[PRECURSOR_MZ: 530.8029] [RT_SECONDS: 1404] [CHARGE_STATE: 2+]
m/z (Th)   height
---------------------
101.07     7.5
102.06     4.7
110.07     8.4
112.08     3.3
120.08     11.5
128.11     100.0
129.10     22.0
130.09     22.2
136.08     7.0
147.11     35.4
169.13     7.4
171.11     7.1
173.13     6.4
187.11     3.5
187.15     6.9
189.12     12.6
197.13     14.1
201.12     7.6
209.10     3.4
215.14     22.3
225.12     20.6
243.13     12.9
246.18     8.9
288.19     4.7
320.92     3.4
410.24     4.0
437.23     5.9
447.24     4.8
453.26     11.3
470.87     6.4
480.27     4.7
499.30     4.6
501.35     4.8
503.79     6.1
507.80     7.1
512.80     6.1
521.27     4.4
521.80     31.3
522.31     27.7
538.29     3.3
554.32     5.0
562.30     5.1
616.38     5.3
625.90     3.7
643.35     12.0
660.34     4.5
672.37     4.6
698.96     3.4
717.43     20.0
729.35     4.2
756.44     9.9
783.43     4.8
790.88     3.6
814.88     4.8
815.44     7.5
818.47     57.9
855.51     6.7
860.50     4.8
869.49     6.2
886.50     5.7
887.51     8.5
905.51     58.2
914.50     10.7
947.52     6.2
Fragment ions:
- 147.11: y1 +K
- 246.18: y2 +V
- 501.35: y4 +RV
- 616.38: y5 +D
- 717.43: y6 +T
- 818.47: y7 +T
- 905.51: y8 +S
- 453.26: y8^2
- 243.13: b2 +[+42.0106]-LS
- 815.44: b7
- 914.50: b8 +V
- 129.10: y1-18
- 130.09: y1-17
- 887.51: y8-18
- 225.12: b2-18
- 128.11: a1
- 215.14: a2
- 886.50: a8
- 521.80: parent-18^2
Sequences that fit: {"[+42.0106]-LSTTDRVVK": "almost certain"}
Explained intensity: 61%; Protein match: Protein phosphatase 3 catalytic subunit alpha (PPP3CA, Q08209); Stretches of unproven order: R6-V7

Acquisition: This one is from Homo sapiens. The sample was digested using trypsin. Fragmentation was done with HCD.